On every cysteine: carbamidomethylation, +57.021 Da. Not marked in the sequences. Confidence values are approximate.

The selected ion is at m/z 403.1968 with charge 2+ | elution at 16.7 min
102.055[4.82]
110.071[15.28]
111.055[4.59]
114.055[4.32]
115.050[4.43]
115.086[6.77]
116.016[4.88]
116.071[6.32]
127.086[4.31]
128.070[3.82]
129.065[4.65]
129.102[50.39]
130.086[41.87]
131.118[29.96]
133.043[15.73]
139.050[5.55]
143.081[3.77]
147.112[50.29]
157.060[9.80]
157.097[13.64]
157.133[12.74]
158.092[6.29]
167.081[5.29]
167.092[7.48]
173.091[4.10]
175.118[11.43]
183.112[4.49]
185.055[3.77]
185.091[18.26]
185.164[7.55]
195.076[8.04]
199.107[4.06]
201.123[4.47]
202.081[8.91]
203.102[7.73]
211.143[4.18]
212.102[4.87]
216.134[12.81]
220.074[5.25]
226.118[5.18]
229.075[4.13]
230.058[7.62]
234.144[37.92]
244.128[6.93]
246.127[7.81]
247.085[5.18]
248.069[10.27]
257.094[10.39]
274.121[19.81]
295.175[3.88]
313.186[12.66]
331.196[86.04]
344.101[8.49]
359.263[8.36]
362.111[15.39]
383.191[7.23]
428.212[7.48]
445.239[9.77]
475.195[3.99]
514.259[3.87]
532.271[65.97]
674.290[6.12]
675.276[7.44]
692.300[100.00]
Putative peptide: ICSNPSK
How sure: confident, 99%
Error: -1.2 ppm
Backbone bonds with an ion: 6 of 6
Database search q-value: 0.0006
Residues the ladder does not order: none
Explained peaks: y1-H2O 129.102 | y1-NH3 130.086 | immonium C(cam) 133.043 | y1 147.112 | int. PS-CO 157.097 | int. PS-H2O 167.081 | int. PS 185.091 | int. SN 202.081 | int. NP 212.102 | y2-H2O 216.134 | int. CS-CO 220.074 | int. CS-H2O 230.058 | y2 234.144 | a2 246.127 | int. CS 248.069 | b2 274.121 | y3-H2O 313.186 | y3 331.196 | int. CSN-H2O 344.101 | int. CSN 362.111 | y4-NH3 428.212 | y4 445.239 | b4 475.195 | y5-H2O 514.259 | y5 532.271 | y6-H2O 674.290 | y6-NH3 675.276 | y6 692.300

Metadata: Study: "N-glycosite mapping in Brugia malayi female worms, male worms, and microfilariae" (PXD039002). The specimen is from Brugia malayi. Experimental condition: material: microfilariae; time: microfilariae; treatment: PNGase F deglycosylation in 18O water; extract: total tryptic peptides (no enrichment). The proteins were cleaved with trypsin. Fragmentation was carried out by HCD, with Q Exactive as the instrument.